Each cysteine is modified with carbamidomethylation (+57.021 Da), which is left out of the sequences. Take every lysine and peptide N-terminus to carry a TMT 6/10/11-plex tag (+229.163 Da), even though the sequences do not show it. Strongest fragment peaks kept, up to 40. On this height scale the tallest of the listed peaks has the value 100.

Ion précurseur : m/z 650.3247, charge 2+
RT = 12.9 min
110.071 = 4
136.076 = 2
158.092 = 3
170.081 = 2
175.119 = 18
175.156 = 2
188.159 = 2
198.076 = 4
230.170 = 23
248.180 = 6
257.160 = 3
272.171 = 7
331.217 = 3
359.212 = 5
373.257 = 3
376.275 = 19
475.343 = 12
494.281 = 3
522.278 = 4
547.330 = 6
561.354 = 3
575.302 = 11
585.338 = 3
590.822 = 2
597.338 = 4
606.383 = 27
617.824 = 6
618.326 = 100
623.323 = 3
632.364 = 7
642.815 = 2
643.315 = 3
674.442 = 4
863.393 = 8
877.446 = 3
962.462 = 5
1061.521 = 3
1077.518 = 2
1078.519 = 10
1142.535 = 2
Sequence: EYEM(ox)EVVR - 0.90
Chemical formula: C53[13C]4H91N12[15N]O19S; Theoretical neutral mass: 1298.6379 Da; Error: -2.4 ppm; Intensity explained: 55%; Bonds covered: 4 of 7; Neutral mass: 1298.635 Da; Residues the ladder does not order: E3-E5
Fragment ions: 175.119 = y1; 373.257 = y3; 359.212 = b1; 522.278 = b2; 158.092 = y1-17; 257.160 = y2-17; 585.338 = y5-64; 877.446 = y7-64; 863.393 = b5-64; 962.462 = b6-64; 331.217 = a1; 494.281 = a2; 623.323 = a3; 618.326 = prec-64(2+); 136.076 = imm(Y); 230.170 = tag ion

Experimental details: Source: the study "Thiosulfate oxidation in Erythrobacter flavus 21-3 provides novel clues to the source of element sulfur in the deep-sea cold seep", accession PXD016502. Origin (species): Qipengyuania flava. Conditions of this sample: strain: 21-3; genome: CP032228; material: cells; genotype: wild type; medium: 2216E marine broth in artificial seawater. Cleavage enzyme: trypsin. Setup: Q Exactive Plus, HCD.